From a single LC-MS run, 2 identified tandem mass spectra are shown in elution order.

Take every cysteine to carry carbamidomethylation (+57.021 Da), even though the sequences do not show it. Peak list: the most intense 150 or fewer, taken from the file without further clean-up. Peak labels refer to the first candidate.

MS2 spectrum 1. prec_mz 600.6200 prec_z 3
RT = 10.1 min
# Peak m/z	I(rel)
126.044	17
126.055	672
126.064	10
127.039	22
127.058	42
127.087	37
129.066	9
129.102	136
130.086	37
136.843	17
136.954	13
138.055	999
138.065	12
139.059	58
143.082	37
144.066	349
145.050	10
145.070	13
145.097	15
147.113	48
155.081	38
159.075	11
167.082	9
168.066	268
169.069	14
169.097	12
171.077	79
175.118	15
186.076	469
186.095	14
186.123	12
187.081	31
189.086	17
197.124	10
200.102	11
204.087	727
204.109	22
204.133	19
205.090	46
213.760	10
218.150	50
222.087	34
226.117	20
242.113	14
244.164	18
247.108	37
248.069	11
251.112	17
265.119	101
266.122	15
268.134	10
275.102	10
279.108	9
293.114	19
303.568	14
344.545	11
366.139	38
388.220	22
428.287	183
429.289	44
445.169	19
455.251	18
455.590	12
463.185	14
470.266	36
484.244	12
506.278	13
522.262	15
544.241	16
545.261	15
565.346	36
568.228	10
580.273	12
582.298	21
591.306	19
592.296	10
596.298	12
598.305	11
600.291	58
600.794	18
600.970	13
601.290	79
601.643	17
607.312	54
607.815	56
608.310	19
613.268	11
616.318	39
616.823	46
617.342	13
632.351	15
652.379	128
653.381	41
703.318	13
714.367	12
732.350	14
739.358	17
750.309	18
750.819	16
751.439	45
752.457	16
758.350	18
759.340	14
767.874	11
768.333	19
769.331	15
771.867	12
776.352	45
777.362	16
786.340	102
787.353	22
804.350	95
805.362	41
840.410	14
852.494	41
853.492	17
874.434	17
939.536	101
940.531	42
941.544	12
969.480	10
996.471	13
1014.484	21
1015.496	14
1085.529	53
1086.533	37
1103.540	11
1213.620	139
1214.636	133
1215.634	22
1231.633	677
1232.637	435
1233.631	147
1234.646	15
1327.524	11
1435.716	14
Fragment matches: 147.113 y1 +K, 218.150 y2 +A, 428.287 y4 +PI, 565.346 y5 +H, 652.379 y6 +S, 751.439 y7 +V, 852.494 y8 +T, 939.536 y9 +S, 470.266 y9²⁺, 293.114 b2 +EY, 804.350 b7, 1014.484 b9 +PI, 1085.529 b10 +A, 129.102 y1-H2O, 130.086 y1-NH3, 463.185 b4-H2O, 786.340 b7-H2O, 996.471 b9-H2O, 265.119 a2, 138.055 HexNAc fragment, 144.066 HexNAc fragment, 168.066 HexNAc-2H2O, 186.076 HexNAc-H2O, 204.087 HexNAc, 366.139 HexHexNAc, 616.318 Y0²⁺, 1231.633 Y0, 171.077 int ST-H2O, 189.086 int ST, 139.059 HexNAc fragment M+1, 145.070 HexNAc fragment M+1, 169.069 HexNAc-2H2O M+1, 187.081 HexNAc-H2O M+1, 205.090 HexNAc M+1, 266.122 a2 M+1, 429.289 y4 M+1, 616.823 Y0²⁺ M+1, 653.381 y6 M+1, 853.492 y8 M+1, 940.531 y9 M+1, 1015.496 b9 M+1, 1086.533 b10 M+1, 1232.637 Y0 M+1, 1233.631 Y0 M+2, 1234.646 Y0 M+3
Best match: EYSTVSHPIAK plus O-linked sugar of composition HexNAc2Hex1 (+568.212 Da), site not determined - 0.90
Neutral mass: 1798.838 Da

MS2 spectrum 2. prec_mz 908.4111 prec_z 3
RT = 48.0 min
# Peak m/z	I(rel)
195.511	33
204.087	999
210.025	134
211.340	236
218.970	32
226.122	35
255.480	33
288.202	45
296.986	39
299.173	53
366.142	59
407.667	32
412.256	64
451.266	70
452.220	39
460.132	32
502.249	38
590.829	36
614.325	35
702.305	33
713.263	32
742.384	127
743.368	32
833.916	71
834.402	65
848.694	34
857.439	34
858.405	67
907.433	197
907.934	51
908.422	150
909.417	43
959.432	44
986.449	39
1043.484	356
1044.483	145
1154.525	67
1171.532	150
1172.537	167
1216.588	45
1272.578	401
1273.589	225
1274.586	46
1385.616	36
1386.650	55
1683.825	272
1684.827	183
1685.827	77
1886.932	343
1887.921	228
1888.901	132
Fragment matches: 288.202 y2 +LR, 451.266 y3 +Y, 614.325 y4 +Y, 742.384 y5 +Q, 986.449 y7 +ED, 1043.484 y8 +G, 1171.532 y9 +Q, 1272.578 y10 +T, 299.173 b3 +LAN, 412.256 b4 +L, 1154.525 y9-NH3, 204.087 HexNAc, 366.142 HexHexNAc, 1683.825 Y0, 1886.932 Y1, 1044.483 y8 M+1, 1172.537 y9 M+1, 1273.589 y10 M+1, 1274.586 y10 M+2, 1684.827 Y0 M+1, 1685.827 Y0 M+2, 1887.921 Y1 M+1
Best match: LANLTQGEDQYYLR, glycosylated (about 1038 Da of glycan, composition uncertain), taking the precursor as the M+1 isotope peak - 0.90
Neutral mass: 2722.211 Da

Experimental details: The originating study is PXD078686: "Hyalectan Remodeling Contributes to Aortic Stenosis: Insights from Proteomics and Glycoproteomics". The specimen is from Homo sapiens. Human aortic valve leaflets from heart transplant donors (controls) and from patients with calcific aortic valve disease, the latter split into noncalcified and calcified regions, were profiled by extracellular matrix proteomics to study hyalectan remodelling. This dataset holds the guanidine hydrochloride (core matrisome) extracts. Sample details: material: aortic valve leaflet; extract: 4 M guanidine hydrochloride extract (core matrisome), deglycosylated. Digestion of the proteins employed trypsin. Mass spectrometer Q Exactive HF, fragmentation HCD.